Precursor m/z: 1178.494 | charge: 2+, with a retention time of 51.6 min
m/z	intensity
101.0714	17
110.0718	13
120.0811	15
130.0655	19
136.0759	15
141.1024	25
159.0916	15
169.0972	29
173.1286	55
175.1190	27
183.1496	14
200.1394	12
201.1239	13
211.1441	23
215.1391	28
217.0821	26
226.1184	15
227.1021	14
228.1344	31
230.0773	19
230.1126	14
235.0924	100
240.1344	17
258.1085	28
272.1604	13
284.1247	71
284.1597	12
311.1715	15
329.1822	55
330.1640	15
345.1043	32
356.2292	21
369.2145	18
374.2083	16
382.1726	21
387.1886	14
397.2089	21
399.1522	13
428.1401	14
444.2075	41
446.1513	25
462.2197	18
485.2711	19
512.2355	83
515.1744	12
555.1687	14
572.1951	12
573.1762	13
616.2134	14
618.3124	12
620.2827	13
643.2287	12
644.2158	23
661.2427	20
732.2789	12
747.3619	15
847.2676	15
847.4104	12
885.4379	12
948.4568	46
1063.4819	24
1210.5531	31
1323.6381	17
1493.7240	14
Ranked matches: {"[+57.0215]-GDDTSGAADFENWSVEGVGGLTD": "toss-up"}
Labelled peaks:
120.0811  Imm-F
159.0916  Imm-W
217.0821  y2-H2O
228.1344  GGL internal
230.0773  b2
235.0924  y2
258.1085  AAD internal
272.1604  GLT internal
329.1822  GGLT internal
330.1640  y3-H2O
345.1043  b3
387.1886  y4-H2O
428.1401  b4-H2O
444.2075  y5-H2O
446.1513  b4
462.2197  y5
515.1744  b5-H2O
572.1951  b6-H2O
618.3124  y7
643.2287  b7-H2O
661.2427  b7
732.2789  b8

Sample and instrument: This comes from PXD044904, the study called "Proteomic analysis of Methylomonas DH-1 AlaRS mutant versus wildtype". Species of origin: Methylomonas sp. Sample details: strain: DH-1; material: cells; medium: nitrate mineral salts medium with 20% methane. Protein digestion was performed with trypsin. The instrument was Q Exactive Plus, and the fragmentation method was HCD.